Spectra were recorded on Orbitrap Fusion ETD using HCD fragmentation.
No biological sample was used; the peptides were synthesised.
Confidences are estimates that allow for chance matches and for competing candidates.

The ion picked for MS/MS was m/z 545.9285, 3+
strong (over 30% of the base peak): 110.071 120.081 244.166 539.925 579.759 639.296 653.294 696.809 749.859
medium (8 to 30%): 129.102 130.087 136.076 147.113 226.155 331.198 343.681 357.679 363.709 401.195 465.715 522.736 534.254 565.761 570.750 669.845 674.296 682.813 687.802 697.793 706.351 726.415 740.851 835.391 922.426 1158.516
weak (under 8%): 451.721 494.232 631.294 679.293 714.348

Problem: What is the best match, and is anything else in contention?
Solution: HC(cam)RLFSEGGNFSPK
Estimated confidence: 0.99
Could also be: n/a

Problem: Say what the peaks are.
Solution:
m/z 147.113: y1
m/z 244.166: y2
m/z 331.198: y3
m/z 706.351: y7
m/z 835.391: y8
m/z 922.426: y9
m/z 669.845: y12^2
m/z 749.859: y13^2
m/z 714.348: b5
m/z 357.679: b5^2
m/z 401.195: b6^2
m/z 465.715: b7^2
m/z 494.232: b8^2
m/z 522.736: b9^2
m/z 1158.516: b10
m/z 579.759: b10^2
m/z 653.294: b11^2
m/z 696.809: b12^2
m/z 129.102: y1-H2O
m/z 130.087: y1-NH3
m/z 226.155: y2-H2O
m/z 740.851: y13-H2O^2
m/z 570.750: b10-H2O^2
m/z 687.802: b12-H2O^2
m/z 539.925: p-H2O^3
m/z 110.071: imm. H
m/z 120.081: imm. F

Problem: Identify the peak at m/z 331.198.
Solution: mz=331.198; ion=y3; description=the last 3 residues (SPK), charge 1+

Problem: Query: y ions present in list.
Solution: y1, y2, y3, y7, y8, y9, y12 and y13.

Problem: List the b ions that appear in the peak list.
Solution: b5, b6, b7, b8, b9, b10, b11 and b12.